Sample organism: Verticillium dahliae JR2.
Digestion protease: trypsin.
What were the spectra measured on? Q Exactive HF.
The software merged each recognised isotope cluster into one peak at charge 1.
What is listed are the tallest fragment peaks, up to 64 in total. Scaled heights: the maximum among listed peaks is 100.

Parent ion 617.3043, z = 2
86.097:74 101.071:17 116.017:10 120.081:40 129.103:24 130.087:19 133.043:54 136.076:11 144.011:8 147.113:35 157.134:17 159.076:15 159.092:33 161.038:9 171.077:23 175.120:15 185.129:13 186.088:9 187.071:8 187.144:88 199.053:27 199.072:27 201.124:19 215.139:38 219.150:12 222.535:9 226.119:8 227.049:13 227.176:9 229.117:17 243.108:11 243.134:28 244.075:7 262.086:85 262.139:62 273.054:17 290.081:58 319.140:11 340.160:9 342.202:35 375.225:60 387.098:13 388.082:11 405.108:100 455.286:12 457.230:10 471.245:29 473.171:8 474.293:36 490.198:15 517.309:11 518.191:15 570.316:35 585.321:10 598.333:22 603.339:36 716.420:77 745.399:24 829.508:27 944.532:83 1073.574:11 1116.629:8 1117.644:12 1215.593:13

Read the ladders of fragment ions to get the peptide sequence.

The 2+ precursor ion, m/z 617.3043, has neutral mass 1232.594 Da.

y fragments, read from the C-terminus, starting with one water and one proton (19.018):
y1 147.113: +128.095 = K
y2 262.139: +115.026 = D
y3 375.225: +113.086 = L/I
y4 474.293: +99.068 = V
y5 603.339: +129.046 = E
y6 716.420: +113.081 = L/I
y7 829.508: +113.088 = L/I
y8 944.532: +115.024 = D
y9 1073.574: +129.042 = E
From the final y ion to the whole peptide (MH+): 160.03 = C(+57.02)

With a proton (1.007) as the starting point, the b ladder from the N-terminus reads:
b2 290.081: +289.074 = a gap consistent with C(+57.02) + E
b3 405.108: +115.027 = D
b4 518.191: +113.083 = L/I

The assignment is C[Carbamidomethyl]EDILEVLDK, and calculation gives its mass as 1232.596 Da. These steps cannot tell L from I.

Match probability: 0.99
Fragment ions: 86.10 imm. L/I | 129.10 y(1)-H2O | 130.09 y(1)-NH3 | 133.04 a(1) | 147.11 y(1) | 201.12 int. DI-CO | 215.14 int. LE-CO | 227.18 int. IL | 229.12 int. DI | 243.13 int. LE | 262.09 a(2) | 262.14 y(2) | 290.08 b(2) | 342.20 int. DIL | 375.23 y(3) | 387.10 b(3)-H2O | 405.11 b(3) | 455.29 int. ILEV | 457.23 int. EVLD | 471.25 int. EDIL | 474.29 y(4) | 490.20 a(4) | 518.19 b(4) | 585.32 y(5)-H2O | 603.34 y(5) | 716.42 y(6) | 829.51 y(7) | 944.53 y(8) | 1073.57 y(9)